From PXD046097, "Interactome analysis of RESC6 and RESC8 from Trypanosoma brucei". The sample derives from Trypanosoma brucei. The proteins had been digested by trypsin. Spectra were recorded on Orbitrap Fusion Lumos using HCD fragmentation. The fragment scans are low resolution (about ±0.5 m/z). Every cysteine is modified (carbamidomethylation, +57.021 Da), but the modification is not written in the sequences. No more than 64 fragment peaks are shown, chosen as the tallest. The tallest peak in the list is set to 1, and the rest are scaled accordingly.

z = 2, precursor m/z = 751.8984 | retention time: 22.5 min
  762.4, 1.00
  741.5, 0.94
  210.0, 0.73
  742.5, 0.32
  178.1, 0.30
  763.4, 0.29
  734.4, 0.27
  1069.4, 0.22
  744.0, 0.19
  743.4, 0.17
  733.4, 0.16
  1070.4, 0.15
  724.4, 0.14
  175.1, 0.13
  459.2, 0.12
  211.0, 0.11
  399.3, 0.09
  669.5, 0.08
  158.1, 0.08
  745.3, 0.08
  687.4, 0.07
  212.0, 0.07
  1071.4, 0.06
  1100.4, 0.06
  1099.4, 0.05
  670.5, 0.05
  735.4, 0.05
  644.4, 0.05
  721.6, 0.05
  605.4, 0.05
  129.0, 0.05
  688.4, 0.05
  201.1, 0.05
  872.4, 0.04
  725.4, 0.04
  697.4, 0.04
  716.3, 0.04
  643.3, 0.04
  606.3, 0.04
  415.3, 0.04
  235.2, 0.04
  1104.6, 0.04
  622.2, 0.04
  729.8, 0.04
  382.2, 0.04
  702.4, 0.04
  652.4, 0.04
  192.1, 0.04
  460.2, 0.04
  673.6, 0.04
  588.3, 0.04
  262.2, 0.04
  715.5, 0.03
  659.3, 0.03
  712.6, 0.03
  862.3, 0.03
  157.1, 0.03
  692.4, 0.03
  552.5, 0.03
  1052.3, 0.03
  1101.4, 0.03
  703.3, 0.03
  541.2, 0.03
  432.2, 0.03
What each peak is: 175.1 is y1, 262.2 is y2, 399.3 is y3, 762.4 is y6, 741.5 is b7, 1104.6 is b10, 157.1 is y1-H2O, 158.1 is y1-NH3, 745.3 is y6-NH3, 552.5 is b5-NH3, 724.4 is b7-NH3, 129.0 is a1, 725.4 is b7-NH3 13C, 742.5 is b7 13C, 763.4 is y6 13C
Leading candidate: RVTIVGDPHEHSR
P(correct): 90%
Competing matches: n/a
PTMs: none
Elemental formula: C63H103N23O20
Monoisotopic mass: 1501.7750 Da
Mass error: +4.8 ppm
Intensity explained: 44%
Bonds covered: 4 of 12
Protein match: Lanosterol 14-alpha-demethylase (Tb11.02.4080, Q385E8)
Position in protein: 76-88